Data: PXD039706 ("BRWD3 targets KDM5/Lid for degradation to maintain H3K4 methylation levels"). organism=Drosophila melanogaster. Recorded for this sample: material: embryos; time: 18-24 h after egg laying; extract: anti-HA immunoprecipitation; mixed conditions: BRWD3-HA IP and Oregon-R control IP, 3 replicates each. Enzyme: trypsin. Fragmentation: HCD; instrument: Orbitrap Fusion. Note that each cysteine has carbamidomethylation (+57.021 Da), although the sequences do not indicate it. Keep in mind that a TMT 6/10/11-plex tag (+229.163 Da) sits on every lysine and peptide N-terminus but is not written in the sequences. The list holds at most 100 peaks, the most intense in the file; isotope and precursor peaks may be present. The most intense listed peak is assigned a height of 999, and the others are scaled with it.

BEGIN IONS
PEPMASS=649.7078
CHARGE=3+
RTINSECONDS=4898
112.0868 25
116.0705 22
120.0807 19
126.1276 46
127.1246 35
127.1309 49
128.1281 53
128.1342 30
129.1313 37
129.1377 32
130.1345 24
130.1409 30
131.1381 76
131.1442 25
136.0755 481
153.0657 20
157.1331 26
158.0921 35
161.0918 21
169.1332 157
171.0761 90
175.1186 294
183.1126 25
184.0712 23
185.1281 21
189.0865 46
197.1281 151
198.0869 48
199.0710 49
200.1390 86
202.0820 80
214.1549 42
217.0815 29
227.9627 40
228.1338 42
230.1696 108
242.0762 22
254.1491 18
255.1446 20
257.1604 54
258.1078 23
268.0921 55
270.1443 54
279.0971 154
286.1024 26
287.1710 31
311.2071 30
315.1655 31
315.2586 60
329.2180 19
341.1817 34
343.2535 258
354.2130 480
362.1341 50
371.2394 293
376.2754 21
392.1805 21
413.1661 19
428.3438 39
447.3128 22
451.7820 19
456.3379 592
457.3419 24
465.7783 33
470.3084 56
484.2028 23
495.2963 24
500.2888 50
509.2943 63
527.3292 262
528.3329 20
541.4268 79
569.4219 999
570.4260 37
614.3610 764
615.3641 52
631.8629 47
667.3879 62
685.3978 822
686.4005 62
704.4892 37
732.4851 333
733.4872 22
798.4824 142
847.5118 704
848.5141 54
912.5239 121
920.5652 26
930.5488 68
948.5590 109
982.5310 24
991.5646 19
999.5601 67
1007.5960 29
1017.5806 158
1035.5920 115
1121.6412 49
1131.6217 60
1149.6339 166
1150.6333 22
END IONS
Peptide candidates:
  LLIYDTSNLASGVPVR 99%
Chemical formula: C85[13C]4H148N21[15N]O26; Mass error: -1.2 ppm; Share of listed intensity explained: 92%; Cleavages seen: 14 of 15; Residues whose order the peaks leave open: P14-V15
Annotation: immonium R-NH3 = 112.0868 | tag reporter = 126.1276 | tag reporter = 127.1246 | tag reporter = 127.1309 | tag reporter = 128.1281 | tag reporter = 128.1342 | tag reporter = 129.1313 | tag reporter = 129.1377 | tag reporter = 130.1345 | tag reporter = 130.1409 | tag reporter = 131.1381 | tag reporter = 131.1442 | immonium Y = 136.0755 | int(LA-CO) = 157.1331 | y1-NH3 = 158.0921 | int(TS-CO) = 161.0918 | int(VP-CO) = 169.1332 | int(TS-H2O) = 171.0761 | y1 = 175.1186 | int(SN-H2O) = 184.0712 | int(LA) = 185.1281 | int(TS) = 189.0865 | int(VP) = 197.1281 | int(DT-H2O) = 199.0710 | int(NL-CO) = 200.1390 | int(SN) = 202.0820 | int(DT) = 217.0815 | int(NL) = 228.1338 | tag ion = 230.1696 | int(GVP) = 254.1491 | y2-NH3 = 257.1604 | int(YD) = 279.0971 | int(SNL) = 315.1655 | a1 = 315.2586 | int(SGVP) = 341.1817 | b1 = 343.2535 | y3-NH3 = 354.2130 | y3 = 371.2394 | int(IYD) = 392.1805 | a2 = 428.3438 | b2 = 456.3379 | b2 13C = 457.3419 | y4 = 470.3084 | y5 = 527.3292 | y5 13C = 528.3329 | a3 = 541.4268 | b3 = 569.4219 | b3 13C = 570.4260 | y6 = 614.3610 | y6 13C = 615.3641 | y7-H2O = 667.3879 | y7 = 685.3978 | y7 13C = 686.4005 | a4 = 704.4892 | b4 = 732.4851 | b4 13C = 733.4872 | y8 = 798.4824 | b5 = 847.5118 | b5 13C = 848.5141 | y9 = 912.5239 | a6 = 920.5652 | b6-H2O = 930.5488 | b6 = 948.5590 | y10-NH3 = 982.5310 | y10 = 999.5601 | a7 = 1007.5960 | b7-H2O = 1017.5806 | b7 = 1035.5920 | a8 = 1121.6412 | b8-H2O = 1131.6217 | b8 = 1149.6339 | b8 13C = 1150.6333